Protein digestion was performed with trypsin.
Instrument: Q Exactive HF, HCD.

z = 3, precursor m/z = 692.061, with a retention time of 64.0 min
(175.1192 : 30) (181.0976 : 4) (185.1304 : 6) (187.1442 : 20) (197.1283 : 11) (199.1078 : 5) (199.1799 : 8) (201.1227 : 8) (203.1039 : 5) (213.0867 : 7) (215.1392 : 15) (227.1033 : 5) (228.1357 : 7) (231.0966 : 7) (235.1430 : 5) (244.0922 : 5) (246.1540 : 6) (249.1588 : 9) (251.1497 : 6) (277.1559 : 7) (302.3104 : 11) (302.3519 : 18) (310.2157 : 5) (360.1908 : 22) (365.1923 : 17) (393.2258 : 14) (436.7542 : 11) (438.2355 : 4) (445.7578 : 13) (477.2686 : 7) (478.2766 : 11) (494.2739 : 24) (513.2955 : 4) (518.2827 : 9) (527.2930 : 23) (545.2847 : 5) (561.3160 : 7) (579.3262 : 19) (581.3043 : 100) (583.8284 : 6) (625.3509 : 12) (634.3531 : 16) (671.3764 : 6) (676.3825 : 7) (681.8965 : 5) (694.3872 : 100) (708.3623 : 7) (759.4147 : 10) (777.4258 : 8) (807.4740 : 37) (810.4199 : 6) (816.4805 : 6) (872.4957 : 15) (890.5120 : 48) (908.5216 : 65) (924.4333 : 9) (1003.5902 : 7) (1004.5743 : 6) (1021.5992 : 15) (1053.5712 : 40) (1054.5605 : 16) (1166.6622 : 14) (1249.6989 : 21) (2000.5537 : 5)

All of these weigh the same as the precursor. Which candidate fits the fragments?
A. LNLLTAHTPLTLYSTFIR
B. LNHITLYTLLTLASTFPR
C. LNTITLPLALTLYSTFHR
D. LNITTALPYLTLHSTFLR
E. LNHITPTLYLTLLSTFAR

E, peptide LNHITPTLYLTLLSTFAR.

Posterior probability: 99%
Matched peaks:
ion	m/z
y1	175.1192
internal-TP-H2O	181.0976
internal-IT-CO	187.1442
internal-IT-H2O	197.1283
internal-TP	199.1078
internal-LS	201.1227
internal-IT	215.1392
b2	228.1357
y2	246.1540
internal-LY-CO	249.1588
internal-HI	251.1497
internal-LY	277.1559
b3	365.1923
y3	393.2258
b8-H2O 2+	436.7542
b8 2+	445.7578
b4	478.2766
y4	494.2739
b9-H2O 2+	518.2827
b9 2+	527.2930
b5-H2O	561.3160
b5	579.3262
y5	581.3043
b10 2+	583.8284
b11-H2O 2+	625.3509
b11 2+	634.3531
b6	676.3825
b12-H2O 2+	681.8965
y6	694.3872
b7-H2O	759.4147
b7	777.4258
y7	807.4740
b8-H2O	872.4957
b8	890.5120
y8	908.5216
y9-H2O	1003.5902
y9-NH3	1004.5743
y9	1021.5992
b9	1053.5712
b10	1166.6622
b11-H2O	1249.6989